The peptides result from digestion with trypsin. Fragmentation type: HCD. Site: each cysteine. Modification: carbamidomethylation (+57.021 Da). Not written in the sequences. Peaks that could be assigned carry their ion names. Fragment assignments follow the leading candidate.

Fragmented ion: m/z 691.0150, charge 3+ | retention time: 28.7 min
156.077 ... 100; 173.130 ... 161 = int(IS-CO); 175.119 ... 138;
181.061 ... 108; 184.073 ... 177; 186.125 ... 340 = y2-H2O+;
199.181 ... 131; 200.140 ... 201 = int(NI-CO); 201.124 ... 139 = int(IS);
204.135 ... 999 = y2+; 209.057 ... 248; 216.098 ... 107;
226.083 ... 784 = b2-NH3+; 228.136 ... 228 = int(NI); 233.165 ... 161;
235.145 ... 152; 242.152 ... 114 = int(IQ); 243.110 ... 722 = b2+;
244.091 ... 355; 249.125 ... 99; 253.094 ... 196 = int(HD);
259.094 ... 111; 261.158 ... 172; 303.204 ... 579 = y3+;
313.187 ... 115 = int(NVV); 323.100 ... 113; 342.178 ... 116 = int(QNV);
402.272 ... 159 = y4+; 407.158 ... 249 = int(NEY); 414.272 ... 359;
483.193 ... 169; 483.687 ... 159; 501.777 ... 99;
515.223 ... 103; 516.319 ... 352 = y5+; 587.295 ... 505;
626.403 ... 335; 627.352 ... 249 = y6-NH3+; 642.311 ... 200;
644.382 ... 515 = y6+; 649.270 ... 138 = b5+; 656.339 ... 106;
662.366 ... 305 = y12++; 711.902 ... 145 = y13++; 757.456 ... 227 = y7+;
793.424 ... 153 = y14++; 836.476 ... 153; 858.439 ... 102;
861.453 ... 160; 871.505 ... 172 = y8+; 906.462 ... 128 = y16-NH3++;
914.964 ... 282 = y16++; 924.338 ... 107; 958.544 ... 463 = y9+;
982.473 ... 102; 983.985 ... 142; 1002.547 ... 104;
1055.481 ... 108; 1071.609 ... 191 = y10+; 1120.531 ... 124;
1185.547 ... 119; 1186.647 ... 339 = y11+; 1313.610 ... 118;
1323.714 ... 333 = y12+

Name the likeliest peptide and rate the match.
1. NQNEYVHDISNIQNVVGK [99%]

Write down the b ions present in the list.
b2 and b5.